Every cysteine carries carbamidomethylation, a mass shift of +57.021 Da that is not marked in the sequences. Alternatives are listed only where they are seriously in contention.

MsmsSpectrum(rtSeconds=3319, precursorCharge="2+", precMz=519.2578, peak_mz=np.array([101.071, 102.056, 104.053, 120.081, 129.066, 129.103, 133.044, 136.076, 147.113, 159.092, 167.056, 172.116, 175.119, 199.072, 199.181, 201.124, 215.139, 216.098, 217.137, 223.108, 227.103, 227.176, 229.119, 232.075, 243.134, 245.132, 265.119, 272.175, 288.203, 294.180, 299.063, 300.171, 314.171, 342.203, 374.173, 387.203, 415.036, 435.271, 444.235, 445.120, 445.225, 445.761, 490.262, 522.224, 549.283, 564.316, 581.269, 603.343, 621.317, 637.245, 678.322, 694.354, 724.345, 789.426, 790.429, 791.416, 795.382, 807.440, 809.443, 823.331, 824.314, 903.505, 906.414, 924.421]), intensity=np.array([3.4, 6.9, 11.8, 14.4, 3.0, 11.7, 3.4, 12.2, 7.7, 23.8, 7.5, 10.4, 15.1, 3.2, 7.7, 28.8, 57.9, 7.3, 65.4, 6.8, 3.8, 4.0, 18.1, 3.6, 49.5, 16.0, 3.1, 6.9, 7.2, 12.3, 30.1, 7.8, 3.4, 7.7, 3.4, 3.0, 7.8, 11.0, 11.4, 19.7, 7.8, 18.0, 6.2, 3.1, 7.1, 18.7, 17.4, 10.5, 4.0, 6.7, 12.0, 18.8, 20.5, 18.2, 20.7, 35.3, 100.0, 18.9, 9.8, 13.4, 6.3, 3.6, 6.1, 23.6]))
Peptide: LEACEFLR (99%)
Calculated mass: 1036.5012 Da
Mass error: -0.1 ppm
Intensity explained: 36%
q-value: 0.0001
Organism: Homo sapiens
Neutral mass: 1036.501 Da
Peptide ends: one end was not made by the enzyme
Order not shown by the fragments: none
Matched peaks: 102.056 [imm E], 120.081 [imm F], 133.044 [imm C(cam)], 175.119 [y1], 215.139 [a2], 243.134 [b2], 288.203 [y2], 314.171 [b3], 435.271 [y3], 564.316 [y4], 724.345 [y5], 795.382 [y6], 906.414 [y7-H2O], 924.421 [y7]

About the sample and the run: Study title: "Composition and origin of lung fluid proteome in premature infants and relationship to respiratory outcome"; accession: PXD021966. Origin (species): Homo sapiens. Sample details: material: tracheal aspirate; clinical group: intubated premature infant with lung injury. Digestion of the proteins employed trypsin. Data were collected with HCD fragmentation on Q Exactive.